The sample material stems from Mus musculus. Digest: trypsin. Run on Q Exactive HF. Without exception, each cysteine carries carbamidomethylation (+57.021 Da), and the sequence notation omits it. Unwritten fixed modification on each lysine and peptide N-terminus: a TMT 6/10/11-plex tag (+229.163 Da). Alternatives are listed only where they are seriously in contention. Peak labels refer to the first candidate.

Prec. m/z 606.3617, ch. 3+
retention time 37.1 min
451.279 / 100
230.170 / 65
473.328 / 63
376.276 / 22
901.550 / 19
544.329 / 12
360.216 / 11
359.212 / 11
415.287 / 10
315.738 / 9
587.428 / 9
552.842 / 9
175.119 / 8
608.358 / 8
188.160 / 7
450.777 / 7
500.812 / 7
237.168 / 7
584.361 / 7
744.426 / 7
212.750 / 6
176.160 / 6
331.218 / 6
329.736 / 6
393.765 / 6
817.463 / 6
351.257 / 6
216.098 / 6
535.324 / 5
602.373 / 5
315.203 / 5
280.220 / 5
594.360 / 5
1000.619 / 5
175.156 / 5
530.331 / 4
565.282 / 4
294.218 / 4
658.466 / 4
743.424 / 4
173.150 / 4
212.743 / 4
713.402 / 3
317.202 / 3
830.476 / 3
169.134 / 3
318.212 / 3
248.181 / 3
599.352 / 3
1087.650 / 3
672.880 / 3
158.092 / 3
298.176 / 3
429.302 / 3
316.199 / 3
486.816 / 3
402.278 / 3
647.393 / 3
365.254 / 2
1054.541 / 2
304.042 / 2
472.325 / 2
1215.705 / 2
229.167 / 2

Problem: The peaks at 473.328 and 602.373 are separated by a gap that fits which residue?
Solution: The gap is 129.045, which matches glutamate (E), residue mass 129.043.

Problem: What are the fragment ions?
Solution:
mz,ion
376.276,y1 +K
473.328,y2 +P
237.168,y2²⁺
602.373,y3 +E
817.463,y5 +SQ
587.428,b1 +K
294.218,b1²⁺
658.466,b2 +A
329.736,b2²⁺
365.254,b3²⁺ +A
393.765,b4²⁺ +G
901.550,b5 +D
451.279,b5²⁺
1000.619,b6 +V
500.812,b6²⁺
1087.650,b7 +S
544.329,b7²⁺
1215.705,b8 +Q
608.358,b8²⁺
672.880,b9²⁺ +E
584.361,y3-H2O
713.402,y4-NH3
535.324,b7-H2O²⁺
599.352,b8-H2O²⁺
216.098,int SQ
230.170,intact tag

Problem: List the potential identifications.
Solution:
1. KAAGDVSQEPK | 0.99